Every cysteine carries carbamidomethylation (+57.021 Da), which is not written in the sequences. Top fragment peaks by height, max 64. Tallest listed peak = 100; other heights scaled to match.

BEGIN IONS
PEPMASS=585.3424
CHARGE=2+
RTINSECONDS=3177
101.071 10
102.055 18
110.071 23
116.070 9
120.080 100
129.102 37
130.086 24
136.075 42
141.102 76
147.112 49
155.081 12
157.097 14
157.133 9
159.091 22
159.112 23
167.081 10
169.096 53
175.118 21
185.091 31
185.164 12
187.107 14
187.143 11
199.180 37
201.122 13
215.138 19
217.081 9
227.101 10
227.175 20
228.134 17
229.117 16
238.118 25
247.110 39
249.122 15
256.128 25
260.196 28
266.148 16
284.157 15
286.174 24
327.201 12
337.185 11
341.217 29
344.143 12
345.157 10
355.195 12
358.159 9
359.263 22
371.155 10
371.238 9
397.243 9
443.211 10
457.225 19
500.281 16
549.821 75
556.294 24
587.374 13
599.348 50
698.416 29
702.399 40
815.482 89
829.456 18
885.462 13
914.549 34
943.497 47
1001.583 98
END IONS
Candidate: LLNMVVEVPR
Estimated confidence: high, 99%
Modifications: none; Theoretical neutral mass: 1168.6638 Da; Backbone bonds with an ion: 7 of 9; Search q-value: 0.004; Protein: Inorganic pyrophosphatase (LOC116288228, A0A6P8HE66); Peptide ends: one end was not made by the enzyme; Stretches of unproven order: V8-P9
Explained peaks: 599.348 = y5, 943.497 = y8, 199.180 = a2, 341.217 = b3, 698.416 = y6, 175.118 = y1, 227.175 = b2, 102.055 = imm. E, 829.456 = y7, 500.281 = y4, 371.238 = y3

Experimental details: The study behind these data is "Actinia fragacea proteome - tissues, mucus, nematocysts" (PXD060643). The sample was sourced from Actinia fragacea. The sample: extract: SDT buffer protein extract, trypsin digest. Proteolysis: trypsin. Data were collected on Q Exactive HF.